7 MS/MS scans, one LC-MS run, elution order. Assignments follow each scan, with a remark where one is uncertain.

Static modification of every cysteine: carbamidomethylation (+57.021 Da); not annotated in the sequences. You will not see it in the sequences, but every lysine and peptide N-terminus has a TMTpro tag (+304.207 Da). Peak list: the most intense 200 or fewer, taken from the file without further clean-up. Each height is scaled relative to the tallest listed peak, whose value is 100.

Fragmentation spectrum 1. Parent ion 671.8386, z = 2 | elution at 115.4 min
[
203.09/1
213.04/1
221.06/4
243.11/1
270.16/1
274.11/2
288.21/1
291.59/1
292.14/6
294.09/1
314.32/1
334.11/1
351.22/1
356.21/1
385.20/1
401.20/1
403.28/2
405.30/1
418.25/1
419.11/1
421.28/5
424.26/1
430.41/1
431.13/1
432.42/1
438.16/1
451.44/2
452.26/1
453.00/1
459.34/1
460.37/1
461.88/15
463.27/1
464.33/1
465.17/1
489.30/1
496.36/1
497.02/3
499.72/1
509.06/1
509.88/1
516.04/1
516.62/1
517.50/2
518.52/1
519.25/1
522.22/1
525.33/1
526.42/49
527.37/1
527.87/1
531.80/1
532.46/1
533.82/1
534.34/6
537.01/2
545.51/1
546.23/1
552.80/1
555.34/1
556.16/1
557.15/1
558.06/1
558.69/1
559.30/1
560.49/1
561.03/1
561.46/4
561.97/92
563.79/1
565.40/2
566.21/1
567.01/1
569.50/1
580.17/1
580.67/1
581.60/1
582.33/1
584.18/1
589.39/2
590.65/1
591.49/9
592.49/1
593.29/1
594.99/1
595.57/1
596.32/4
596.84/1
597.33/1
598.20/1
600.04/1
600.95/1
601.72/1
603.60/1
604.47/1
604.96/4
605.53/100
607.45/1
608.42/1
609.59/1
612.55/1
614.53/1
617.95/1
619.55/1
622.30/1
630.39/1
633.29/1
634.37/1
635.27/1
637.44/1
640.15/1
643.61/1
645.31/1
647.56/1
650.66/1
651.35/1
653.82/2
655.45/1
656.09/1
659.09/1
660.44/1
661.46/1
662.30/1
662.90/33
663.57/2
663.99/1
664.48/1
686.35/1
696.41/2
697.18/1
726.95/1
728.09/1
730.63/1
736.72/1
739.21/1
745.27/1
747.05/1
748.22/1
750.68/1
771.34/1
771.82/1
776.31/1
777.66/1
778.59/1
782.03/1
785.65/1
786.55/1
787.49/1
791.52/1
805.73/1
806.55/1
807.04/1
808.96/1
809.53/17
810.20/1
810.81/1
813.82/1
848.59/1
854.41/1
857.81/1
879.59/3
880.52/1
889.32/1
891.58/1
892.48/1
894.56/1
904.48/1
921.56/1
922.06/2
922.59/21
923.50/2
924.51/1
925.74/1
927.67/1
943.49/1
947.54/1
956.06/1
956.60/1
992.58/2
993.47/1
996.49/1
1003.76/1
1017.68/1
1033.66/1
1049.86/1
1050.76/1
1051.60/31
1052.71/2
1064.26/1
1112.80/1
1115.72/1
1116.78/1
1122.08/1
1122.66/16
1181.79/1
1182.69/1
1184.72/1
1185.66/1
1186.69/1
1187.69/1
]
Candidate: FDEILEASD (0.99)
Monoisotopic mass: 1341.6625 Da | Protein: Pyruvate kinase PKM (Pkm, P52480) | Protein's organism: Mus musculus | Order not shown by the fragments: F1-I4, S8-D9
What each peak is: 221.06 y(2)+, 274.11 y(3)-H2O+, 292.14 y(3)+, 421.28 y(4)+, 534.34 y(5)+, 662.90 precursor-H2O++, 809.53 b(4)+, 922.59 b(5)+, 923.50 b(5)+ isotope, 1051.60 b(6)+, 1052.71 b(6)+ isotope, 1122.66 b(7)+

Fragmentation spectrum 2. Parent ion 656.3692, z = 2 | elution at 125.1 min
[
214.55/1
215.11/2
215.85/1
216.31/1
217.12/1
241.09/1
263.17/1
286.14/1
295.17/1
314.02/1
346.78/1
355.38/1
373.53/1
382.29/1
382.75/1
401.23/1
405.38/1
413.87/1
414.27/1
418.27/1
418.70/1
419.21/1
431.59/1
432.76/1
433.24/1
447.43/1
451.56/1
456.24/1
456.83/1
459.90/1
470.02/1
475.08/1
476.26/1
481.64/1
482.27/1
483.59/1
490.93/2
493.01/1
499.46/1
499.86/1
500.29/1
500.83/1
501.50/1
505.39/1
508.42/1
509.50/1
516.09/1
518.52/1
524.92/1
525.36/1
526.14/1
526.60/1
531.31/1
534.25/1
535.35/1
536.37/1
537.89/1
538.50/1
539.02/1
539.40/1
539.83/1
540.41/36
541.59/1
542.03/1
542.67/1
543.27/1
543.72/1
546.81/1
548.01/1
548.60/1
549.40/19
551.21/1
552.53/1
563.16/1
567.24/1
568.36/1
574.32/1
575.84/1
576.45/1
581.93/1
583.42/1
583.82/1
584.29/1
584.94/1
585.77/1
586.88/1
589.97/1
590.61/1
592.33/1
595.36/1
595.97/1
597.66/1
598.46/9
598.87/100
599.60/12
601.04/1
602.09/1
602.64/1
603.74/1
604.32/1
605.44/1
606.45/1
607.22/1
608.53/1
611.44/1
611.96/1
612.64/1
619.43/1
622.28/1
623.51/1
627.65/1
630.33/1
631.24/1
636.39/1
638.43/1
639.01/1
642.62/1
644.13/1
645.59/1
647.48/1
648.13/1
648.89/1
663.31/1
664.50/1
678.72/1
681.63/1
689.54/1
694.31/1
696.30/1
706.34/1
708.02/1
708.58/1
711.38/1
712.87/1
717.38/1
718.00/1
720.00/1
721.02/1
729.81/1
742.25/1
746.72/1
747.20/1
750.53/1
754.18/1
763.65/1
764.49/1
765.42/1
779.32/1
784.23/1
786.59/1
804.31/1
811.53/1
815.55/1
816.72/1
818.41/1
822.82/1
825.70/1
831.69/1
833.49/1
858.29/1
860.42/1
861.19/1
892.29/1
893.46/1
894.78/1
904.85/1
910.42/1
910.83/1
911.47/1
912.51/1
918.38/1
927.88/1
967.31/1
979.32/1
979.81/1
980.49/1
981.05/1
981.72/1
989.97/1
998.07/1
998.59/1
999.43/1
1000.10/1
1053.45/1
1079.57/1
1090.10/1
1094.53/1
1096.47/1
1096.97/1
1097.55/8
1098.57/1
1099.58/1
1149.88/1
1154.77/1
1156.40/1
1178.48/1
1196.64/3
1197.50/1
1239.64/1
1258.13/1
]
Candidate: IMNTFSVVP (0.90)
Monoisotopic mass: 1310.7229 Da | Order not shown by the fragments: I1-M2, N3-V7
What each peak is: 549.40 b(2)+, 1097.55 b(7)+, 1098.57 b(7)+ isotope, 1196.64 b(8)+, 1197.50 b(8)+ isotope

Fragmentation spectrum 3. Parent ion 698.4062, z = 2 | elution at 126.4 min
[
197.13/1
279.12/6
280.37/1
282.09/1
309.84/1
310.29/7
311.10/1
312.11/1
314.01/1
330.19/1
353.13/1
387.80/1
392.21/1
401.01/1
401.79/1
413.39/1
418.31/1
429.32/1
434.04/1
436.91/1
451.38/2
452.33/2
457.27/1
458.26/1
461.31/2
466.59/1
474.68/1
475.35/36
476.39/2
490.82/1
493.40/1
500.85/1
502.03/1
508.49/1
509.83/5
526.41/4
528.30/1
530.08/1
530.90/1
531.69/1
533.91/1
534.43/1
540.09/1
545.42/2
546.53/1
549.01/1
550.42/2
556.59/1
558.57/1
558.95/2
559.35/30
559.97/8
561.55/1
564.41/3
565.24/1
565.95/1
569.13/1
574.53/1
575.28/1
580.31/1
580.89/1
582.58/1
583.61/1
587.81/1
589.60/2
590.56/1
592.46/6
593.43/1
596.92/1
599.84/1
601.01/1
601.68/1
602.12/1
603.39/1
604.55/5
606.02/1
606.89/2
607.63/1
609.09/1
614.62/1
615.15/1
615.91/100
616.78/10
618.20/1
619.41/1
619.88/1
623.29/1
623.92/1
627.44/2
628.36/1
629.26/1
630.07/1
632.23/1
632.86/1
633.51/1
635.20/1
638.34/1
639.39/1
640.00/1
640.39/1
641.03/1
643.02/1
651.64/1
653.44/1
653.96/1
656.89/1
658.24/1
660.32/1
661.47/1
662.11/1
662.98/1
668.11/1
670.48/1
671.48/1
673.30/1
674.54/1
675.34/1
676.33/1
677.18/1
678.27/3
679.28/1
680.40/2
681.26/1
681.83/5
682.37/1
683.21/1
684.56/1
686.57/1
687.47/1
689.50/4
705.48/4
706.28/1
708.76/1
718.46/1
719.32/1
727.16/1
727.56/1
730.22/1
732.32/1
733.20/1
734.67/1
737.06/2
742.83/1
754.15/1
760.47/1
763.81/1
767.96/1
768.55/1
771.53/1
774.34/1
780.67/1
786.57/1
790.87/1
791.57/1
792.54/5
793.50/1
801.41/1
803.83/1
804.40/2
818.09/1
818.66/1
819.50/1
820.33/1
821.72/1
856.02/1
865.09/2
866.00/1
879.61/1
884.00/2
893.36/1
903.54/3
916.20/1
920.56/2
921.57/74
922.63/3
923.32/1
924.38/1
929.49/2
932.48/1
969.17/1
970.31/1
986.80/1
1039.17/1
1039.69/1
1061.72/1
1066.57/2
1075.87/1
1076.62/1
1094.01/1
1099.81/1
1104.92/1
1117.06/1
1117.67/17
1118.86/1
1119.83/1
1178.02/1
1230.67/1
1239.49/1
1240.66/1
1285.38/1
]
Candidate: STVLSEPVLF (0.99)
Monoisotopic mass: 1394.7982 Da | Protein: Oxaloacetate tautomerase FAHD1, mitochondrial (Fahd1, Q8R0F8) | Protein's organism: Mus musculus | Order not shown by the fragments: S1-V3, P7-V8, L9-F10
What each peak is: 279.12 y(2)+, 475.35 y(4)+, 476.39 y(4)+ isotope, 564.41 a(3)+, 592.46 b(3)+, 593.43 b(3)+ isotope, 689.50 precursor-H2O++, 705.48 b(4)+, 792.54 b(5)+, 793.50 b(5)+ isotope, 804.40 y(7)+, 921.57 b(6)+, 922.63 b(6)+ isotope, 1117.67 b(8)+, 1118.86 b(8)+ isotope

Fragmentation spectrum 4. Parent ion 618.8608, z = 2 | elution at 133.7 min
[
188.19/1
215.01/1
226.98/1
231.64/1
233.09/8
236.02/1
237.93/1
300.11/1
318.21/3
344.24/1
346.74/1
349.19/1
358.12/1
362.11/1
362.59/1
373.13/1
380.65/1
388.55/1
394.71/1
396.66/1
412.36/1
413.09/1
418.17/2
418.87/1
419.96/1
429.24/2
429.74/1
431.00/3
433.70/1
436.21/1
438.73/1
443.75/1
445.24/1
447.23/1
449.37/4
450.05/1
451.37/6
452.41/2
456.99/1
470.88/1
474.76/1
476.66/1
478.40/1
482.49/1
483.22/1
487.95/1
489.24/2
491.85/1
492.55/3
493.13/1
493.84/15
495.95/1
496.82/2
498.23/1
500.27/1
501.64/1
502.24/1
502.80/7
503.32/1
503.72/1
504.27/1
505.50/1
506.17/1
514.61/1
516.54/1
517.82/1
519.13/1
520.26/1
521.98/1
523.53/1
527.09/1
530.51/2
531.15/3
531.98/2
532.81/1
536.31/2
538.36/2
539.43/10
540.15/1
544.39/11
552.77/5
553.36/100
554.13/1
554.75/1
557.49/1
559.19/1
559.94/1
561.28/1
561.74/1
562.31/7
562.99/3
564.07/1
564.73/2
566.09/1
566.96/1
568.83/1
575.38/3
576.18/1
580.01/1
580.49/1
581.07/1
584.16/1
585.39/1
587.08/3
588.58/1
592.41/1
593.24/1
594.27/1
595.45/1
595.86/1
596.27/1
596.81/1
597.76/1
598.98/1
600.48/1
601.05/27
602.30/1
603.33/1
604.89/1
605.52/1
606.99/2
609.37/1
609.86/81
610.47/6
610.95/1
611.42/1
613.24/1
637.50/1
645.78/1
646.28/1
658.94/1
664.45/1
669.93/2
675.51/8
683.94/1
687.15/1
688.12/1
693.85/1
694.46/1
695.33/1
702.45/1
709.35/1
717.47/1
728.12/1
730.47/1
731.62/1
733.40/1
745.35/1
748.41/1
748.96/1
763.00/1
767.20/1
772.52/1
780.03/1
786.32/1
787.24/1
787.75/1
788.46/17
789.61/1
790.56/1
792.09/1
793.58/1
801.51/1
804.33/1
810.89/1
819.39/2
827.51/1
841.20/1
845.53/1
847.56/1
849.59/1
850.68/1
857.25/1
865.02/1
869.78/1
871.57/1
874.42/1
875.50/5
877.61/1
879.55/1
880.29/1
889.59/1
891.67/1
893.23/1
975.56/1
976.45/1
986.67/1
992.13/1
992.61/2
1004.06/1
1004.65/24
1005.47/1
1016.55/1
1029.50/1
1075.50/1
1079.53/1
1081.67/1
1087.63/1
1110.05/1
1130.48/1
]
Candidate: IAWISETL (0.99)
Monoisotopic mass: 1235.7086 Da | Protein: ATP-binding cassette sub-family E member 1 (Abce1, P61222) | Protein's organism: Mus musculus | Order not shown by the fragments: T7-L8
What each peak is: 233.09 y(2)+, 418.17 b(1)+, 449.37 y(4)+, 489.24 b(2)+, 544.39 y(5)-H2O+, 562.31 y(5)+, 609.86 precursor-H2O++, 675.51 b(3)+, 788.46 b(4)+, 789.61 b(4)+ isotope, 875.50 b(5)+, 1004.65 b(6)+, 1005.47 b(6)+ isotope

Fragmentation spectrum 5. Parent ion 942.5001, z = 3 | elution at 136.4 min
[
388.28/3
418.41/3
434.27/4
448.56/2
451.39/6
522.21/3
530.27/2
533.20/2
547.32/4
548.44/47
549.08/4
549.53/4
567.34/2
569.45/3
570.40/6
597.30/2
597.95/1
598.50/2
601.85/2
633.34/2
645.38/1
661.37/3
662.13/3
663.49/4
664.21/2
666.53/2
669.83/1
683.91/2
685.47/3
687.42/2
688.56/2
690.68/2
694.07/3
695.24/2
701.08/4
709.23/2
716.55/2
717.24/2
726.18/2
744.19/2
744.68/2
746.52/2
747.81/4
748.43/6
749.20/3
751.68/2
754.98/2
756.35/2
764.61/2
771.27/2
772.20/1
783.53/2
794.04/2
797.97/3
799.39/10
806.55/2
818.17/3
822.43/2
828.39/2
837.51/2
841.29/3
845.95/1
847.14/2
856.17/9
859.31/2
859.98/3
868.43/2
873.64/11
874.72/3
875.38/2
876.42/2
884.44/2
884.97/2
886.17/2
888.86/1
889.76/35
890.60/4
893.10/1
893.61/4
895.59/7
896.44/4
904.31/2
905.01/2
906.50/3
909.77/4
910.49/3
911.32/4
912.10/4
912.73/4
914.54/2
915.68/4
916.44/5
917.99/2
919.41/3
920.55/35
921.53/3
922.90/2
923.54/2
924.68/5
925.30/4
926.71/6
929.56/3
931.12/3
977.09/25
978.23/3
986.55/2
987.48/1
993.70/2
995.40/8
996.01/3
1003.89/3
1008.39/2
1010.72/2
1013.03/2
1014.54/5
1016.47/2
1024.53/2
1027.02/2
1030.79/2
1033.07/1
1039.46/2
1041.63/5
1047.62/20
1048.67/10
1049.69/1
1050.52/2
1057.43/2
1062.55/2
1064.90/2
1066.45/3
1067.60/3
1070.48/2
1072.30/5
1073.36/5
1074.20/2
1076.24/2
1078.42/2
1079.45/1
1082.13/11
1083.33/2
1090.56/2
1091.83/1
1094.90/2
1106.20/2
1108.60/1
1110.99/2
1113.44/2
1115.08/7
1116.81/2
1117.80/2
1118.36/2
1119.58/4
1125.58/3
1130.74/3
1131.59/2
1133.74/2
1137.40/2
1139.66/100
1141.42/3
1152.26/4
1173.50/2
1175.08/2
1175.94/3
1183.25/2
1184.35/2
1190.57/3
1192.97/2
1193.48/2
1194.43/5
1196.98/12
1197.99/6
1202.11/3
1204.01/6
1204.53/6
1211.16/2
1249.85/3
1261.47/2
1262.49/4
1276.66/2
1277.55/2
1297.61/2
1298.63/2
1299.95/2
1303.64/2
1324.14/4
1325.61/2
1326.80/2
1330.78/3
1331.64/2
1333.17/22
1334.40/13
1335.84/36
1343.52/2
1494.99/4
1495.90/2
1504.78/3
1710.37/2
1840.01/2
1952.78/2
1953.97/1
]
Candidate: no peptide assigned

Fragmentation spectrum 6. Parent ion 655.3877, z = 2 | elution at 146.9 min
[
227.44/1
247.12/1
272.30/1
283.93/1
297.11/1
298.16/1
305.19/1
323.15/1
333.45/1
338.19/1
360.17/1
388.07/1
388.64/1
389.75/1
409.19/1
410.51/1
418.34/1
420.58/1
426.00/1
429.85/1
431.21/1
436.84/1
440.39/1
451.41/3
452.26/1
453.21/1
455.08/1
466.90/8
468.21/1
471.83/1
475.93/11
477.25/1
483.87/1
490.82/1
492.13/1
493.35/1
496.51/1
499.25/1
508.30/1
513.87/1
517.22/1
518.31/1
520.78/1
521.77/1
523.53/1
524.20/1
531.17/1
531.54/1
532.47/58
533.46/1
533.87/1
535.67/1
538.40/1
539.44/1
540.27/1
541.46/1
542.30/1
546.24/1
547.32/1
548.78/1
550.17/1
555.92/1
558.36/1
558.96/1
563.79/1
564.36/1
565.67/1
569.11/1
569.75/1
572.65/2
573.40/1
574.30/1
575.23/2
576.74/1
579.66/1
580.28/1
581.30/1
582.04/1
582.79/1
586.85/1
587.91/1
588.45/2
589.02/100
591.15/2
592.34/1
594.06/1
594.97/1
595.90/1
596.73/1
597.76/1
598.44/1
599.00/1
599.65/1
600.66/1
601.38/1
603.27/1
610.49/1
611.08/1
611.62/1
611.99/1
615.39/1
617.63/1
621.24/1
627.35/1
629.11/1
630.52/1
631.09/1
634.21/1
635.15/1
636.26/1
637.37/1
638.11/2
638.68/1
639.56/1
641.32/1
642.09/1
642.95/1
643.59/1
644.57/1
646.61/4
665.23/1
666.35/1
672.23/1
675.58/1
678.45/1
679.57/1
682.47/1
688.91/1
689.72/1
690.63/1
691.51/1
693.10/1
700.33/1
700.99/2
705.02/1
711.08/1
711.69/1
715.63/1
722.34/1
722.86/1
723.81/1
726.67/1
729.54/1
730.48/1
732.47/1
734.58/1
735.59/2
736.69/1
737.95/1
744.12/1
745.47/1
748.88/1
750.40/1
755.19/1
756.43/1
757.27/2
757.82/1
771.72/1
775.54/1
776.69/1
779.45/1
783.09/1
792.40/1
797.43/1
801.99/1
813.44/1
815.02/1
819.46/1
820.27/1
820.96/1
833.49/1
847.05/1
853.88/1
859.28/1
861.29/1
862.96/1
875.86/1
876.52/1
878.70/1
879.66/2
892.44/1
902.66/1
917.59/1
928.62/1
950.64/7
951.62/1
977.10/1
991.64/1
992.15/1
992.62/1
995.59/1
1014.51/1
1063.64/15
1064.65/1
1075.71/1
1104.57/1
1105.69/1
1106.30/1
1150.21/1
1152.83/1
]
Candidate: LLGFGSALLD (0.90)
Monoisotopic mass: 1308.7614 Da | Protein: AP-2 complex subunit alpha-1 (Ap2a1, P17426) | Protein's organism: Mus musculus | Order not shown by the fragments: L1-G3, G5-A7, L9-D10
What each peak is: 575.23 y(6)+, 588.45 b(3)+, 646.61 precursor-H2O++, 735.59 b(4)+, 736.69 b(4)+ isotope, 950.64 b(7)+, 951.62 b(7)+ isotope, 1063.64 b(8)+, 1064.65 b(8)+ isotope

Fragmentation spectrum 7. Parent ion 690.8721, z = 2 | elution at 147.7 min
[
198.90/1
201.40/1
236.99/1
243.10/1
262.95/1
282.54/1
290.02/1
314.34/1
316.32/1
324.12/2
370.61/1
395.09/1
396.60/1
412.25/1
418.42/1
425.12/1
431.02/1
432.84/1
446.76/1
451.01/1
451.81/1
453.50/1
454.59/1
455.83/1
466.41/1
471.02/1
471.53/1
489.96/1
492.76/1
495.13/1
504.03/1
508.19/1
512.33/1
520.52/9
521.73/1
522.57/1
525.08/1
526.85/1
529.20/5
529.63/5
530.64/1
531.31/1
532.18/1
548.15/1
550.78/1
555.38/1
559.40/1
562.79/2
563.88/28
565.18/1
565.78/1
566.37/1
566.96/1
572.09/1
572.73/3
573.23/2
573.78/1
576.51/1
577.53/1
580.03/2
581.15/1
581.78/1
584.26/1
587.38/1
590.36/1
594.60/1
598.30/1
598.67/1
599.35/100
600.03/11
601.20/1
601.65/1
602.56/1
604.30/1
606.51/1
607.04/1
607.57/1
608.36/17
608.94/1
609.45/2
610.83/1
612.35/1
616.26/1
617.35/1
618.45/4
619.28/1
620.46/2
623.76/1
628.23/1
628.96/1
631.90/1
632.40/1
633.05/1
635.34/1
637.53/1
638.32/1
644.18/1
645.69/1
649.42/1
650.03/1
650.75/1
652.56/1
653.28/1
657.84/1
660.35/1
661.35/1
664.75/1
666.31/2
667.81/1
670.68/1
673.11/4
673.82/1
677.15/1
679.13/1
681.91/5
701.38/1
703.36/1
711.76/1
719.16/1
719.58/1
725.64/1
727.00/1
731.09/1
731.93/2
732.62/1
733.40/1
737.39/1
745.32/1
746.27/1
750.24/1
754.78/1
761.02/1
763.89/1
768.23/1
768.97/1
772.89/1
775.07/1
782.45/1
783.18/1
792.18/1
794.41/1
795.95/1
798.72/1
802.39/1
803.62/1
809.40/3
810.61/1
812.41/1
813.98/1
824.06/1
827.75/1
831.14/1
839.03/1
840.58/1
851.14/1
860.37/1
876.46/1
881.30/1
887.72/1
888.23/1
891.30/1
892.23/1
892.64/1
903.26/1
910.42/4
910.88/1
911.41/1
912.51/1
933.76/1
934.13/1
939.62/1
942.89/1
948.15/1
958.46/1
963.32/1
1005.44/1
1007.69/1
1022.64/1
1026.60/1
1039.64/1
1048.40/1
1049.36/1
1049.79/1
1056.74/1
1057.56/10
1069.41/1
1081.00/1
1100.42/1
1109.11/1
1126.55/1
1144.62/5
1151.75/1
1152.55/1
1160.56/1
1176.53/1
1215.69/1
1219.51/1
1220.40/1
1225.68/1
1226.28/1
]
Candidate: LLYDTFSAF (0.85)
Monoisotopic mass: 1379.7298 Da | Protein: Splicing factor 3B subunit 4 (Sf3b4, Q8QZY9) | Protein's organism: Mus musculus | Order not shown by the fragments: L1-D4, A8-F9
What each peak is: 681.91 precursor-H2O++, 809.40 b(4)+, 910.42 b(5)+, 1057.56 b(6)+, 1144.62 b(7)+

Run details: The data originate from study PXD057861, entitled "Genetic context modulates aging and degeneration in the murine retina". Taxon: Mus musculus. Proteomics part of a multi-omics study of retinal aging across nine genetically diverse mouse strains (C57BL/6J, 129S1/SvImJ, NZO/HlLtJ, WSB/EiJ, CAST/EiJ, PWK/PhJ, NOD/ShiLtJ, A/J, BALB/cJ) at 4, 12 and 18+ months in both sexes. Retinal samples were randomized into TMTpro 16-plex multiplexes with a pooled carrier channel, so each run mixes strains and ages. Protease: trypsin. Data were collected with CID fragmentation on Orbitrap Eclipse. Fragment m/z values are accurate only to about 0.5.